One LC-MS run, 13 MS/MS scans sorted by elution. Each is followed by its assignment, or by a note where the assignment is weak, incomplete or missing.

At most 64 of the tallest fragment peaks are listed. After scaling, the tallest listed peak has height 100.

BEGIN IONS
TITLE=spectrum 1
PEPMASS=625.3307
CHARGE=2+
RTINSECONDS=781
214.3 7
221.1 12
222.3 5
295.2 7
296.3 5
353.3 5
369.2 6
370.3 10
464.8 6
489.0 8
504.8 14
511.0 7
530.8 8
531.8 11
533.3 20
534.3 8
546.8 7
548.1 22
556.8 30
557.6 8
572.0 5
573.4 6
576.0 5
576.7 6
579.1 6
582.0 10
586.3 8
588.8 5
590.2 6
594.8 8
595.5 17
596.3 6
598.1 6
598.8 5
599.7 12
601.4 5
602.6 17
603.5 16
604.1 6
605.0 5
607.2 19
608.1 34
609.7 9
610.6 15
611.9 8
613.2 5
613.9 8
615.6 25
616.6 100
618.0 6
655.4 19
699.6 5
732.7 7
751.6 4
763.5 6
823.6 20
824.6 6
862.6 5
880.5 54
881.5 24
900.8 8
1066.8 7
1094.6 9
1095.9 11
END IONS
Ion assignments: y6 655.4; y8 823.6; y9 880.5; y10²⁺ 533.3; b3 370.3; b6 595.5; b8 763.5; b11 1094.6; b11²⁺ 548.1; b3-NH3 353.3; precursor-H2O²⁺ 616.6; b6 M+1 596.3; y8 M+1 824.6; y9 M+1 881.5
Leading candidate: ALK[+57.0215]GPAPAHGHH, probability 40% / [+57.0215]-ALKGPAPAHGHH, probability 25%

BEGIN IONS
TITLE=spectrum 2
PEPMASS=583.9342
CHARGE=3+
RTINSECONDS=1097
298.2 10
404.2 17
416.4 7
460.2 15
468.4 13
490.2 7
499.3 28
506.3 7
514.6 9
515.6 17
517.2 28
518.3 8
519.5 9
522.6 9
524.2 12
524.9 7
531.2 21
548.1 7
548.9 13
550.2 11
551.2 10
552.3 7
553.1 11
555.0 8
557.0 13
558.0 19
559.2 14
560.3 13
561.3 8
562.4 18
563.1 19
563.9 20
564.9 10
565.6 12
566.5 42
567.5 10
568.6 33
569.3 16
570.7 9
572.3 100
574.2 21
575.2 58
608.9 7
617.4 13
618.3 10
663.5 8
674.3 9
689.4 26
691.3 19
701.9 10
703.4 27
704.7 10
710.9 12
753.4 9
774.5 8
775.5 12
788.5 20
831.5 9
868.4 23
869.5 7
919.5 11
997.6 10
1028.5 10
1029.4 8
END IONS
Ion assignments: y3 404.2; y4 517.2; y6 703.4; y7 831.5; y7²⁺ 416.4; y9²⁺ 531.2; y10²⁺ 566.5; y14²⁺ 788.5; b7 689.4; b9 919.5; b9²⁺ 460.2; b10²⁺ 524.2; b12²⁺ 617.4; y4-H2O 499.3; y4 M+1 518.3
Leading candidate: SSSRAEAN[+0.9840]DQDAIQEK, probability 70%

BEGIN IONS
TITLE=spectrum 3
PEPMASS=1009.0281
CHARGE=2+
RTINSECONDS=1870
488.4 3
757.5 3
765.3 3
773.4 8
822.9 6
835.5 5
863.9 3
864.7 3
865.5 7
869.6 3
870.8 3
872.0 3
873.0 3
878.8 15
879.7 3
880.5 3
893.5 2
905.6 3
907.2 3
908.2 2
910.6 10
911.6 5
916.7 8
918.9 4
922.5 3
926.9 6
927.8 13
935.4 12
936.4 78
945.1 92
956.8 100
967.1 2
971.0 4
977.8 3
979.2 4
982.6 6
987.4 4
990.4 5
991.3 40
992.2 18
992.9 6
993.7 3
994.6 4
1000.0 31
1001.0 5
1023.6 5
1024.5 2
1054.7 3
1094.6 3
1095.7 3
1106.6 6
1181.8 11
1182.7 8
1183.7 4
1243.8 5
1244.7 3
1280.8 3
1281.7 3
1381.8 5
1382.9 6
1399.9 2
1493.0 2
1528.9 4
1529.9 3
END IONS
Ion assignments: y7 911.6; y10 1182.7; y16²⁺ 916.7; y17²⁺ 945.1; b8 835.5; b9 922.5; b11 1106.6; b12 1243.8; b13 1399.9; b14 1528.9; y6-NH3 757.5; y7-H2O 893.5; y13-H2O 1493.0; b9-NH3 905.6; b13-H2O 1381.8; b17²⁺ or y17-H2O²⁺ 936.4; precursor-H2O²⁺ 1000.0; y10 M+1 1183.7; b12 M+1 1244.7; b14 M+1 1529.9
Leading candidate: KGSSFQTVSALHREN[+0.9840]LNK, probability 30% / KGSSFQTVSALHRENLN[+0.9840]K, probability 30% / KGSSFQTVSALHR[+0.9840]ENLNK, probability 15%

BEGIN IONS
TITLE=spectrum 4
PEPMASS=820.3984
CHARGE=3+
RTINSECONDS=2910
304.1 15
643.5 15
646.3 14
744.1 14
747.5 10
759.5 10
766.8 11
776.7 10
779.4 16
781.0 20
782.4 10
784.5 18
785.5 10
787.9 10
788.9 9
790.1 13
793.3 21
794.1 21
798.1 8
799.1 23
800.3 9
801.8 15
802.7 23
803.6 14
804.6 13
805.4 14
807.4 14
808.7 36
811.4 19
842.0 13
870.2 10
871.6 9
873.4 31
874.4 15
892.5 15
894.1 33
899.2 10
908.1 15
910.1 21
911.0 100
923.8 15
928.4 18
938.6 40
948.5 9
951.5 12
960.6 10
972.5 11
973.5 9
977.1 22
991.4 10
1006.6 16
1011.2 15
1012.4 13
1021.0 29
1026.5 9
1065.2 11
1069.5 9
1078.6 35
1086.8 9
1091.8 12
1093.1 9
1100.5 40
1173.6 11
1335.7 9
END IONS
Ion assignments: y2 304.1; y5 646.3; y6 759.5; y7 873.4; y8 972.5; y10 1173.6; y14²⁺ 801.8; y15²⁺ 870.2; y17²⁺ 991.4; y18²⁺ 1065.2; y19²⁺ 1100.5; b18²⁺ 1021.0; b19²⁺ 1078.6; b9-H2O 1026.5; b15-H2O²⁺ 842.0; y9-NH3 or b19-H2O²⁺ 1069.5; y7 M+1 874.4
Leading candidate: C[+57.0215]VAFN[+0.9840]KHGEIESNVNLQVDER, probability 55% / C[+57.0215]VAFNKHGEIESNVNLQVDER picked at isotope +1, probability 25% / C[+57.0215]VAFNKHGEIESNVN[+0.9840]LQVDER, probability 5%
Protein: Titin (Ttn, A2ASS6)

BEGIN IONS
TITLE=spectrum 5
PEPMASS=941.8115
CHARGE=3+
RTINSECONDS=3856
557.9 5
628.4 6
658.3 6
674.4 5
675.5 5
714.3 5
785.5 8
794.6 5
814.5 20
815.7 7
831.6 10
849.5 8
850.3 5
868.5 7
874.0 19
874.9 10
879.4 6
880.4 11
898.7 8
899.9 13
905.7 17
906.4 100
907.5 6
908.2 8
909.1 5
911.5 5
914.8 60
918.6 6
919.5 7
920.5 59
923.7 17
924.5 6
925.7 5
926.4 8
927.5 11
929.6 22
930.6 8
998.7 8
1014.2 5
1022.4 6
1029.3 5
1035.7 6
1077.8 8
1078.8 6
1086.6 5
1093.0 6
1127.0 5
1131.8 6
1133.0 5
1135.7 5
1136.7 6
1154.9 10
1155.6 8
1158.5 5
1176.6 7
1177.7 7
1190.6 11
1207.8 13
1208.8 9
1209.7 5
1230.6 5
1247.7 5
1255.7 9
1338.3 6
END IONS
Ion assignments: y7 814.5; y8 927.5; y9 998.7; y11 1255.7; y16²⁺ 914.8; y20²⁺ 1135.7; y16-H2O²⁺ 905.7; y7 M+1 815.7
Leading candidate: EFEM[+15.9949]SNLQSKIEDEQAIGIQLQKK picked at isotope +1, probability 55% / EFEM[+15.9949]SN[+0.9840]LQSKIEDEQAIGIQLQKK, probability 15% / EFEM[+15.9949]SNLQ[+0.9840]SKIEDEQAIGIQLQKK, probability 10%
Protein: Myosin-2 (Myh2, G3UW82)

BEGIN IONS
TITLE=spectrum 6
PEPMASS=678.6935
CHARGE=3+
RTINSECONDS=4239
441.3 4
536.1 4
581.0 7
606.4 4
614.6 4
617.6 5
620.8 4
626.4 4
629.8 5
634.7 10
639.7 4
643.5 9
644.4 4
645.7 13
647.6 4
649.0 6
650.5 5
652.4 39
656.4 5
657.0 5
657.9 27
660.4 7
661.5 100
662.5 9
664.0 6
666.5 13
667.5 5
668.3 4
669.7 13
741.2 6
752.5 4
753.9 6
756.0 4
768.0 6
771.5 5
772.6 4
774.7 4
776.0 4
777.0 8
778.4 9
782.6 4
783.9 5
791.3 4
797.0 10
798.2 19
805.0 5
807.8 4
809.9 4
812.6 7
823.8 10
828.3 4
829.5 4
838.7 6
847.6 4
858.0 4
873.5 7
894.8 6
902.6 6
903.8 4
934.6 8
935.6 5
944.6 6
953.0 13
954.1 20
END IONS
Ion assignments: y3 441.3; y5 643.5; y6 771.5; y7 934.6; y10²⁺ 645.7; y16²⁺ 953.0; b8 873.5; b14²⁺ 797.0; y5 M+1 644.4; y7 M+1 935.6
Leading candidate: KTQEAVSELIYKSDFFK picked at isotope +1, probability 99%
Protein: Nebulin (Neb, A0A571BF58)

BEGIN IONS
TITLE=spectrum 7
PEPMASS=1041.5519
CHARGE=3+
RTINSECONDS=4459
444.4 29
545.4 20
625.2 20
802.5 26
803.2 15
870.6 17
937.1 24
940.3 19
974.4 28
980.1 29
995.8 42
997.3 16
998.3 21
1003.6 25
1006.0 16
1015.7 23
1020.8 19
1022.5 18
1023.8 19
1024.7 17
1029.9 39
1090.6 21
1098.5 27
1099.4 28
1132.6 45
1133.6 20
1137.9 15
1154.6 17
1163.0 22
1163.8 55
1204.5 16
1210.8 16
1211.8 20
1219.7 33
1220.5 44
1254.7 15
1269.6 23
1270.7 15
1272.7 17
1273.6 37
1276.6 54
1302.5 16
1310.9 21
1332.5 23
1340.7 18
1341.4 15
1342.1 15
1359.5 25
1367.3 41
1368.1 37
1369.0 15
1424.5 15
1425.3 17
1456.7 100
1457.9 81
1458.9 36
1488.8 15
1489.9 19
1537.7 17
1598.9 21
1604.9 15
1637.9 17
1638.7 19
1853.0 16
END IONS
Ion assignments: y16²⁺ 940.3; y19²⁺ 1099.4; y20²⁺ 1163.8; y21²⁺ 1220.5; y22²⁺ 1276.6; y23²⁺ 1341.4; b15²⁺ 870.6; b16 1853.0; b17²⁺ 995.8; b22²⁺ 1254.7; b26²⁺ 1488.8
Leading candidate: LAEQELIETSERVQLLHSQN[+0.9840]TSLINQK, probability 40% / LAEQELIETSERVQLLHSQ[+0.9840]NTSLINQK, probability 15% / LAEQELIETSERVQLLHSQNTSLIN[+0.9840]QK, probability 10% / LAEQELIETSERVQLLHSQNTSLINQK picked at isotope +1, probability 10%

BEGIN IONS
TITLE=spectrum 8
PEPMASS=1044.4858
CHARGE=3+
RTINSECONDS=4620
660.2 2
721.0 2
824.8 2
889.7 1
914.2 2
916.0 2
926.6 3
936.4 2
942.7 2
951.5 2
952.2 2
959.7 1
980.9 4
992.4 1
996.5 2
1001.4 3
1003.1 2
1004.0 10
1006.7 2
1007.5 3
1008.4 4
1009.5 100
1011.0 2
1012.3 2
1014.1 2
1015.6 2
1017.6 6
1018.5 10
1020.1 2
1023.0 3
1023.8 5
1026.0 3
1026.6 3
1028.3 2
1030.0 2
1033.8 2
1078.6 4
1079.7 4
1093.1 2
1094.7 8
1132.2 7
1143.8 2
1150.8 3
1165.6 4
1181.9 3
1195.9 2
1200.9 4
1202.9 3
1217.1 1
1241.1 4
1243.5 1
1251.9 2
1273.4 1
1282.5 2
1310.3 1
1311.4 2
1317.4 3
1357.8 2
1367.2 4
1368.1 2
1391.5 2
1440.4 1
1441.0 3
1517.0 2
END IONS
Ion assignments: y17²⁺ 1026.6; y19²⁺ 1165.6; b11 1282.5; y17-NH3²⁺ 1018.5
Leading candidate: MKENPMAN[+0.9840]YTTIPTEVMDHTIYPFMR, probability 25% / GHPGVDHNEANSLGATWHKMRQM[+15.9949]WNNK, probability 10% / MKEN[+0.9840]PMANYTTIPTEVMDHTIYPFMR, probability 5%

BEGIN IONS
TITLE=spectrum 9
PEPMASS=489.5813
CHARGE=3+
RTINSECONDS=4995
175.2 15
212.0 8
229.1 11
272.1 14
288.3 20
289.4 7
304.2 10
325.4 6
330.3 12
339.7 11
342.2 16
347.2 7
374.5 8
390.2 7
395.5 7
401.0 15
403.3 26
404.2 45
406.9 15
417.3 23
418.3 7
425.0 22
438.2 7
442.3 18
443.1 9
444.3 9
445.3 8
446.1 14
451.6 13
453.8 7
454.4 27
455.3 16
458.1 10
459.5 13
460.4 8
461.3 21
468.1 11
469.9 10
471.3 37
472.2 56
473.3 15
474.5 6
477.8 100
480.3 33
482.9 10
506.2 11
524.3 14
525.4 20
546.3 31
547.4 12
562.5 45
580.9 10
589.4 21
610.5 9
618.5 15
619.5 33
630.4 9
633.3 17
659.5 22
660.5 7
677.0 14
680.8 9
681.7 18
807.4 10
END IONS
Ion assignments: y4 546.3; y5 659.5; y5²⁺ 330.3; y10²⁺ 677.0; b7²⁺ 461.3; b2-NH3 229.1; y5 M+1 660.5
Leading candidate: NMRKMM[+15.9949]LD[+57.0215]LNK, probability 35% / NMRKM[+15.9949]MLD[+57.0215]LNK, probability 10% / NM[+15.9949]RKMMLD[+57.0215]LNK, probability 10%

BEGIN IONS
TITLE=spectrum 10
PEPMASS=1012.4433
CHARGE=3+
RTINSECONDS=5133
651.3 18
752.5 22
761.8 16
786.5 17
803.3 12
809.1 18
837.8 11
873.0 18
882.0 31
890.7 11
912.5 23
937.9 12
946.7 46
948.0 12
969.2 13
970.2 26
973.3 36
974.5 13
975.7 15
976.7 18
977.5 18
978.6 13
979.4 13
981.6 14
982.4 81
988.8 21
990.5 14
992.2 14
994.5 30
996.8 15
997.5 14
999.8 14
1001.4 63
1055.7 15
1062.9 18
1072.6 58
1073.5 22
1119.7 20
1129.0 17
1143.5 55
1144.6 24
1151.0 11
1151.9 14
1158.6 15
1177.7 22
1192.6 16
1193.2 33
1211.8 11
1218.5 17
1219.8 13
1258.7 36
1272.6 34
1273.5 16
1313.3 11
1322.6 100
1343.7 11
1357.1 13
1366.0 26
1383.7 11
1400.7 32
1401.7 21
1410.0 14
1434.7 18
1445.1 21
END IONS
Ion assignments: none made
Leading candidate: not identified

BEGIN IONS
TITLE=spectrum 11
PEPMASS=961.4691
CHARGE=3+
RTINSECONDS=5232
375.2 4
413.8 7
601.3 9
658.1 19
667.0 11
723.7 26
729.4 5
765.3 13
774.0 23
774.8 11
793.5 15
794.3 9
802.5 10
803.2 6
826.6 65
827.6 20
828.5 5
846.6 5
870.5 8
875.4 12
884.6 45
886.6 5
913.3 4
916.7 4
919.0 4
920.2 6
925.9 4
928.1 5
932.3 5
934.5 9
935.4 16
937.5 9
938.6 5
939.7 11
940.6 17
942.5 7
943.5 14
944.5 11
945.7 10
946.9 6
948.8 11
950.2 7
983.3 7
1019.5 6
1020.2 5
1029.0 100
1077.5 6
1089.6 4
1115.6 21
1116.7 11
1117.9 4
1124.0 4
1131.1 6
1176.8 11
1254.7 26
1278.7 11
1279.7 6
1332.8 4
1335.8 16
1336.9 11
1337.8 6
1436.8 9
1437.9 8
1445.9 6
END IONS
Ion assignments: none made
Leading candidate: no reliable match

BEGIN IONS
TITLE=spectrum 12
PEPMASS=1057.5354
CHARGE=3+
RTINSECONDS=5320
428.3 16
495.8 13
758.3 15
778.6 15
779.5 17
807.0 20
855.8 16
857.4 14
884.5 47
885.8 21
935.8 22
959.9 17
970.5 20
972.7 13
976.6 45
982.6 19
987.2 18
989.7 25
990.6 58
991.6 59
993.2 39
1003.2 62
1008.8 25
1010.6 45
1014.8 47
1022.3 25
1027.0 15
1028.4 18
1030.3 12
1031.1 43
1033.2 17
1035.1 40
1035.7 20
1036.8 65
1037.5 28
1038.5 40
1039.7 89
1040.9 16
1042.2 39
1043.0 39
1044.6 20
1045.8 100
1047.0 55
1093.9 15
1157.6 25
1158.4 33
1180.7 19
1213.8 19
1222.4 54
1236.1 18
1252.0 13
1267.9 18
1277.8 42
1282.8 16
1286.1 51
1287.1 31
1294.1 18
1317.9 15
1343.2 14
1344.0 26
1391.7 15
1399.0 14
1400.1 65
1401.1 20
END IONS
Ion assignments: y7²⁺ 428.3; y17²⁺ 935.8; y18²⁺ 993.2; y19²⁺ 1036.8; y22²⁺ 1222.4; y23²⁺ 1286.1; y24²⁺ 1343.2; y25²⁺ 1400.1; y26³⁺ 976.6; b20²⁺ 1093.9; b21²⁺ 1158.4; b24-H2O²⁺ 1317.9; y21²⁺ or a10 1157.6
Leading candidate: ENKNLQEEISDLTEQLGSTGKSIHELEK picked at isotope +1, probability 55% / ENKNLQ[+0.9840]EEISDLTEQLGSTGKSIHELEK, probability 20% / ENKN[+0.9840]LQEEISDLTEQLGSTGKSIHELEK, probability 15% / EN[+0.9840]KNLQEEISDLTEQLGSTGKSIHELEK, probability 5%
Protein: Myosin-7 (Myh7, Q91Z83)

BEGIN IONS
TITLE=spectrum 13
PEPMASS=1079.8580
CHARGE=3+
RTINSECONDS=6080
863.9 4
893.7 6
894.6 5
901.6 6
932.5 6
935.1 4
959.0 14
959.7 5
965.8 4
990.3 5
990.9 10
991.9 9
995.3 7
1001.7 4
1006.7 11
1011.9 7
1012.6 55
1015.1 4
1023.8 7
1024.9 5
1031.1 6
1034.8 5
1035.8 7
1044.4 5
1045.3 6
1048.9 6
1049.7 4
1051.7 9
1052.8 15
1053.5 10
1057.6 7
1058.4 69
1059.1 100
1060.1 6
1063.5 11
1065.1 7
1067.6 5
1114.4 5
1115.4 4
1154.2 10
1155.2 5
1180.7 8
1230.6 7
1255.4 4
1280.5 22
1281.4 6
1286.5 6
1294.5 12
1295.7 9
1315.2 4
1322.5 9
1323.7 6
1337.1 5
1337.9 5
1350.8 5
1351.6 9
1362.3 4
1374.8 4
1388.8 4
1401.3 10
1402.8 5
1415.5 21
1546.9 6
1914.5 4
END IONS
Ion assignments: none made
Leading candidate: none found

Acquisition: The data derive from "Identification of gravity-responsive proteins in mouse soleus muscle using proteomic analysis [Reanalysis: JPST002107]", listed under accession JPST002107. Species of origin: Mus musculus. Digestion was done with trypsin. Peptides were fragmented with CID and the spectra were recorded on LTQ Orbitrap Elite. The fragment scans are low resolution (about ±0.5 m/z).